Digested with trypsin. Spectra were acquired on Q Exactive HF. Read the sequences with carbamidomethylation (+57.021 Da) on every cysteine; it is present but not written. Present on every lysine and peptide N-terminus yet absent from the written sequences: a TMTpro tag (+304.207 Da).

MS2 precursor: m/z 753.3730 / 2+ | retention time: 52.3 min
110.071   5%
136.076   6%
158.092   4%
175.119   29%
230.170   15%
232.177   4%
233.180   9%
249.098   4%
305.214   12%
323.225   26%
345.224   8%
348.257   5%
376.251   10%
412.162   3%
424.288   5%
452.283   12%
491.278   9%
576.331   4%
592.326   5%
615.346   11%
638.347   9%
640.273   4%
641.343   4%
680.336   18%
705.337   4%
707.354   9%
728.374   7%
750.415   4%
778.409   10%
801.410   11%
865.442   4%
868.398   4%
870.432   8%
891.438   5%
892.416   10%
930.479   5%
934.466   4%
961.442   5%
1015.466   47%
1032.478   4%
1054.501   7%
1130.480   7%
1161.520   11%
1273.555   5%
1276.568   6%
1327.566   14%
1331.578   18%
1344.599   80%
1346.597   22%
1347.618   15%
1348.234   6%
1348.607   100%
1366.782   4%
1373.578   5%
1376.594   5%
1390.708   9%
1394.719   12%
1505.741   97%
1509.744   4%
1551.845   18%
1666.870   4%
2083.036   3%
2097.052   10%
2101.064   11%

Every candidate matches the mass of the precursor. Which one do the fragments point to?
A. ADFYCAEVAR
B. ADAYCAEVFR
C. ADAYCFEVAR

Candidate A: ADFYCAEVAR.

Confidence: 0.99
Matched peaks: 136.076: immonium Y, 158.092: y1-NH3+, 175.119: y1+, 305.214: whole tag, 345.224: y3+, 348.257: a1+, 376.251: b1+, 491.278: b2+, 638.347: b3+, 705.337: y6+, 801.410: b4+, 868.398: y7+, 961.442: b5+, 1015.466: y8+, 1032.478: b6+, 1161.520: b7+, 1505.741: precursor+